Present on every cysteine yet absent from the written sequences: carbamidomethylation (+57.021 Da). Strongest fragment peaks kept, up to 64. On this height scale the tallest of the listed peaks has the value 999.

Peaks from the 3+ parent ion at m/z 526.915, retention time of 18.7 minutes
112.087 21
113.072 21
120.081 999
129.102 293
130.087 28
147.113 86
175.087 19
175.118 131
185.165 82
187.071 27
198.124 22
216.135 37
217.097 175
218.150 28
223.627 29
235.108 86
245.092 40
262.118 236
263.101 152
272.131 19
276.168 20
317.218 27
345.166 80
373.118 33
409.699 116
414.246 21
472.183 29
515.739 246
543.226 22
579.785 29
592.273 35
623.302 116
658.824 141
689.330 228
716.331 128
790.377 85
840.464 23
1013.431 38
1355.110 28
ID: FDASKPDWADRDR [99%]
Mods: none
Theoretical neutral mass: 1577.7223 Da
Share of listed intensity explained: 58%
Bond coverage: 8 of 12
Organism: Caulobacter vibrioides
Peak labels: 112.087 is immonium R-NH3, 120.081 is immonium F, 175.118 is y1, 187.071 is internal-DA, 198.124 is internal-SK-H2O, 216.135 is internal-SK, 223.627 is y3^2, 235.108 is a2, 245.092 is b2-H2O, 263.101 is b2, 409.699 is y6^2, 515.739 is y8^2, 579.785 is y9^2, 623.302 is y10^2, 658.824 is y11^2, 716.331 is y12^2

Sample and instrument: Material from Caulobacter vibrioides was analysed. Formaldehyde-crosslinked cells grown in M2G with xylose were lysed (French press, Triton X-100), anti-FLAG magnetic bead pull-down, on-bead trypsin digestion, C18 cleanup, LC-MS/MS on Q Exactive Plus. Sample conditions: strain: NA1000 derivative; material: cells; extract: anti-FLAG co-immunoprecipitation after formaldehyde crosslinking. The protease here was trypsin. MS2 spectra: HCD, acquired on Q Exactive Plus.